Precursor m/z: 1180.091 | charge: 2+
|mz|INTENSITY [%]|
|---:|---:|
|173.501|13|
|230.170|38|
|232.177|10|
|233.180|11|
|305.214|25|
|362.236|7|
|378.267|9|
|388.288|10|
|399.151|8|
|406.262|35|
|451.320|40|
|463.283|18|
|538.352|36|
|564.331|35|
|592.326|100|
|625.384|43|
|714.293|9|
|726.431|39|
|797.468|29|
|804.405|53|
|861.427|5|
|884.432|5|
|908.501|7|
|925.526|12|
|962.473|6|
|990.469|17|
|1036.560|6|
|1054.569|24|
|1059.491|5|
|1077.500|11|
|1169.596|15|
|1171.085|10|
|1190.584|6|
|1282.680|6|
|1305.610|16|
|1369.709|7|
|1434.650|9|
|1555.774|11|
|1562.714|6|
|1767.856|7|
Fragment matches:
| m/z | ion |
|---|---|
| 451.320 | y1 |
| 538.352 | y2 |
| 625.384 | y3 |
| 726.431 | y4 |
| 797.468 | y5 |
| 925.526 | y6 |
| 1054.569 | y7 |
| 1169.596 | y8 |
| 1282.680 | y9 |
| 1369.709 | y10 |
| 1555.774 | y12 |
| 1767.856 | y14 |
| 884.432 | y14++ |
| 406.262 | b1 |
| 463.283 | b2 |
| 592.326 | b3 |
| 804.405 | b5 |
| 861.427 | b6 |
| 990.469 | b7 |
| 1077.500 | b8 |
| 1190.584 | b9 |
| 1305.610 | b10 |
| 1434.650 | b11 |
| 1562.714 | b12 |
| 908.501 | y6-NH3 |
| 1036.560 | y7-H2O |
| 1059.491 | b8-H2O |
| 378.267 | a1 |
| 564.331 | a3 |
| 962.473 | a7 |
| 1171.085 | parent-H2O++ |
| 399.151 | GEPD internal |
| 305.214 | whole tag |
Best candidate: (+304.21)-TGEPDGESLDEQATSSK(+304.21) (confident)
PTMs: a TMTpro tag on the N-terminus and a TMTpro tag on K17
Formula: C85[13C]14H161N21[15N]4O40
Calculated monoisotopic mass: 2358.1684 Da
Explained intensity: 87%
Bond coverage: 15 of 16
Taxon: Rattus norvegicus
Observed mass: 2358.167 Da

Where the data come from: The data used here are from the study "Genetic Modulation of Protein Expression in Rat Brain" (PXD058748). Species: Rattus norvegicus. Experimental condition: material: whole brain. Proteins were cut into peptides with trypsin. The instrument in this experiment was Orbitrap Fusion; ions were fragmented by HCD.